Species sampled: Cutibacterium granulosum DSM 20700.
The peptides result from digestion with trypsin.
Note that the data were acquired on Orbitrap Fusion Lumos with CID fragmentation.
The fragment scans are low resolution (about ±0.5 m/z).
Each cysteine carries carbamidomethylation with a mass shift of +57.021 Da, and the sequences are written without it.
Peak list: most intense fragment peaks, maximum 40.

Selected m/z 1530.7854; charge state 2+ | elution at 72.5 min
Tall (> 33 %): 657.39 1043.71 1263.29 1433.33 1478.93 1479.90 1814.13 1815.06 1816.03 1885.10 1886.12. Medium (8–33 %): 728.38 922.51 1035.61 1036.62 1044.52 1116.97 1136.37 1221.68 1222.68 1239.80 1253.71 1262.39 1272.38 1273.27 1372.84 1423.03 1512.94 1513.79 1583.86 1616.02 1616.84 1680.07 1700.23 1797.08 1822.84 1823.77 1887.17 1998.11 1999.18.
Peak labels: 657.39 y6, 728.38 y7, 922.51 y9, 1035.61 y10, 1036.62 y10+i, 1221.68 y12, 1222.68 y12+i, 1263.29 y25-18(2+), 1272.38 y25(2+), 1372.84 b27(2+), 1478.93 y15, 1479.90 y15+i, 1616.02 y16, 1814.13 y18, 1815.06 y18+i, 1885.10 y19, 1886.12 y19+i, 1998.11 y20, 1999.18 y20+i
Top hit: STTIDMILGMIAPTHGTVSVLGHAPQDAAR [good]
PTMs: none
Molecular formula: C131H218N38O42S2
Calculated monoisotopic mass: 3059.5532 Da
Mass error: +1.0 ppm
Intensity explained: 62%
Bonds covered: 12 of 29
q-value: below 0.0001
Observed mass: 3059.556 Da
Stretches of unproven order: S1-D5, M6-M10, P13-T14, G16-V18, S19-V20, G22-H23, P25-D27, A28-R30